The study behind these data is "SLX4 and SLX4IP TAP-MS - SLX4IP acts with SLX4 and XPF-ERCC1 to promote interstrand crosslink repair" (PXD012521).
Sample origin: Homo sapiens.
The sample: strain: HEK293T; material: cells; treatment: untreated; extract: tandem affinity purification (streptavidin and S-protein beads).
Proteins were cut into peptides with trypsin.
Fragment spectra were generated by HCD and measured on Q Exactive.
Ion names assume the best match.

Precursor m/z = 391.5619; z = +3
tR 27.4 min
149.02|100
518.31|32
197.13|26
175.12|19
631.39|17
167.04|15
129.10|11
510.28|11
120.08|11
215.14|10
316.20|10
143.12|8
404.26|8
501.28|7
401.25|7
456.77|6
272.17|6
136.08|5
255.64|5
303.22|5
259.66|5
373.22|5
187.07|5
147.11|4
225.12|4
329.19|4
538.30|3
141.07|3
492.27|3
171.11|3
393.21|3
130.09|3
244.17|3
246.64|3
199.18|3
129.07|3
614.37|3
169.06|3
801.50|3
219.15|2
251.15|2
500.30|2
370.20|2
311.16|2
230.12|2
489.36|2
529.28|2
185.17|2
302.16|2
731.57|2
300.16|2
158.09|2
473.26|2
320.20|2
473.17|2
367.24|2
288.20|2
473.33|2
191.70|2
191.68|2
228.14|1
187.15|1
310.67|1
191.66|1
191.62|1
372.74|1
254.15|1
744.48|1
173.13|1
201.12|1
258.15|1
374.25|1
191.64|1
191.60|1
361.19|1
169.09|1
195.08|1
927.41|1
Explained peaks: 158.09 [y1-NH3], 175.12 [y1], 215.14 [a2], 225.12 [b2-H2O], 251.15 [y4-NH3(2+)], 259.66 [y4(2+)], 300.16 [internal-LEG], 303.22 [y2], 316.20 [y5(2+)], 372.74 [y6(2+)], 401.25 [y7(2+)], 404.26 [y3], 456.77 [y8-H2O(2+)], 500.30 [y4-H2O], 501.28 [y4-NH3], 518.31 [y4], 614.37 [y5-NH3], 631.39 [y5], 744.48 [y6], 801.50 [y7]
Putative peptide: ELEGLINTKR - very strong
PTMs: none | Precursor mass error: +6.6 ppm | Matched intensity: 33% | Bonds covered: 7 of 9 | Neutral mass: 1171.664 Da